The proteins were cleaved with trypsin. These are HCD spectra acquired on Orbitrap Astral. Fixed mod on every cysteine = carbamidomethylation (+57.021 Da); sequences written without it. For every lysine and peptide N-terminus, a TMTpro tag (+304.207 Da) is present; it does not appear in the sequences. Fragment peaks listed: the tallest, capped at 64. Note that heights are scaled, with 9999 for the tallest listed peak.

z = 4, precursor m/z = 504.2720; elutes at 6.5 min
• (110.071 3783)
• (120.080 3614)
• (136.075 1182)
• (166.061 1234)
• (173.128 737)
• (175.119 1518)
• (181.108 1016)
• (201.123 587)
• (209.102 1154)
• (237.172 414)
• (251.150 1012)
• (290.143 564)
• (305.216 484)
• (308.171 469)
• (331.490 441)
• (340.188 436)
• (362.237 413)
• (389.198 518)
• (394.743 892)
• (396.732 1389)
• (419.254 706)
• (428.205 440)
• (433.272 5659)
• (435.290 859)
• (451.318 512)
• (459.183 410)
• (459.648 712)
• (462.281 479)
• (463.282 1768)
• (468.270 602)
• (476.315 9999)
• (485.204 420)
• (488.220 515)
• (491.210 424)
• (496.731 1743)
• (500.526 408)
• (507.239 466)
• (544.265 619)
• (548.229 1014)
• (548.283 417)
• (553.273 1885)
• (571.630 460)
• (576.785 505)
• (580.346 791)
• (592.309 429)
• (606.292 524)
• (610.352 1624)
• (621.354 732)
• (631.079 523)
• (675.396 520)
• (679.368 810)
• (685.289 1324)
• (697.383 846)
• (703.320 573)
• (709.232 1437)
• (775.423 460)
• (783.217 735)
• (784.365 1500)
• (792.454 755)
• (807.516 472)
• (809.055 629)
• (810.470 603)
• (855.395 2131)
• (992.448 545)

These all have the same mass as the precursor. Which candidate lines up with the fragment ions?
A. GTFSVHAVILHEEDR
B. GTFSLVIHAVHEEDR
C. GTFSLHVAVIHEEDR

Candidate B. How many b and y ions does each candidate match? 8 for A, 17 for B and 9 for C.

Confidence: high, 99%
Fragment ions: 175.119 (y(1)), 290.143 (y(2)), 548.229 (y(4)), 685.289 (y(5)), 784.365 (y(6)), 855.395 (y(7)), 428.205 (y(7)++), 992.448 (y(8)), 496.731 (y(8)++), 331.490 (y(8)+++), 553.273 (y(9)++), 362.237 (b(1)), 463.282 (b(2)), 610.352 (b(3)), 697.383 (b(4)), 810.470 (b(5)), 580.346 (b(8)++), 488.220 (y(8)-NH3++), 544.265 (y(9)-H2O++), 679.368 (b(4)-H2O), 792.454 (b(5)-H2O), 435.290 (a(2)), 173.128 (internal SL-CO), 181.108 (internal HA-CO), 201.123 (internal SL), 209.102 (internal HA), 251.150 (internal IH), 308.171 (internal HAV), 110.071 (H immonium), 120.080 (F immonium), 305.216 (whole tag)